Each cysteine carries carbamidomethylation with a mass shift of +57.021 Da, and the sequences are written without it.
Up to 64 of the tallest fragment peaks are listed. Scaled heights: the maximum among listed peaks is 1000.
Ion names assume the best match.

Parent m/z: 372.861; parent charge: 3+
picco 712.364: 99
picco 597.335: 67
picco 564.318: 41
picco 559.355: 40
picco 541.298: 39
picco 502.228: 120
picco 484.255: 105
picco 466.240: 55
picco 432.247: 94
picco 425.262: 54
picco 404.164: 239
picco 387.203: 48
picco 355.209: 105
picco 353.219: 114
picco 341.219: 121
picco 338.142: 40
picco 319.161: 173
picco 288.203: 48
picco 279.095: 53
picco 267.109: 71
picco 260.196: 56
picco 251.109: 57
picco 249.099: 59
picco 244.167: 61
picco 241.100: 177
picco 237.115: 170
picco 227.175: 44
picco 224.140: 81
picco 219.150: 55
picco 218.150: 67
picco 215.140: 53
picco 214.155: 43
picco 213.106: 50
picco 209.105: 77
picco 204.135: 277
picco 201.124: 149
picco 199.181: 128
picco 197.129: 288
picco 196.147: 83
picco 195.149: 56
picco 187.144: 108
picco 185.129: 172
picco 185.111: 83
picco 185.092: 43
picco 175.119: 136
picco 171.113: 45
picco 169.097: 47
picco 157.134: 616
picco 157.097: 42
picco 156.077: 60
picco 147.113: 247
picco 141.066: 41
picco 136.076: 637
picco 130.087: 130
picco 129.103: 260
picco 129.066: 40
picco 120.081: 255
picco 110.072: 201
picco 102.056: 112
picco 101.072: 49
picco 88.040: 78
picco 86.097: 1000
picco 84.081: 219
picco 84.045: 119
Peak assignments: 147.11 y1 | 218.15 y2 | 355.21 y3 | 484.26 y4 | 597.34 y5 | 712.36 y6 | 129.10 y1-H2O | 130.09 y1-NH3 | 201.12 y2-NH3 | 466.24 y4-H2O | 224.14 b2-H2O | 387.20 b3-H2O | 502.23 b4-H2O | 101.07 a1 | 214.16 a2 | 84.05 E-H2O immonium | 84.08 K-NH3 immonium | 86.10 L/I immonium | 88.04 D immonium | 102.06 E immonium | 110.07 H immonium | 136.08 Y immonium
First choice: QLYDIEHAK
Confidence: high
PTMs: none
Share of listed intensity explained: 47%
Source protein: MICOS complex subunit MIC60-2 (immt-2, Q9XXN2)
Location: 407-415
Organism: Caenorhabditis elegans
Order taken from the database: Q1-Y3

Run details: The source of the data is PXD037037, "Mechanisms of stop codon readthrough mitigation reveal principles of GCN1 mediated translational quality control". The study's record names Caenorhabditis elegans and Homo sapiens. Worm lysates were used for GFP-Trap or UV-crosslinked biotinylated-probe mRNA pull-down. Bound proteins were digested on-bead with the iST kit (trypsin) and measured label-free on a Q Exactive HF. The digesting enzyme was trypsin. These are HCD spectra acquired on Q Exactive HF.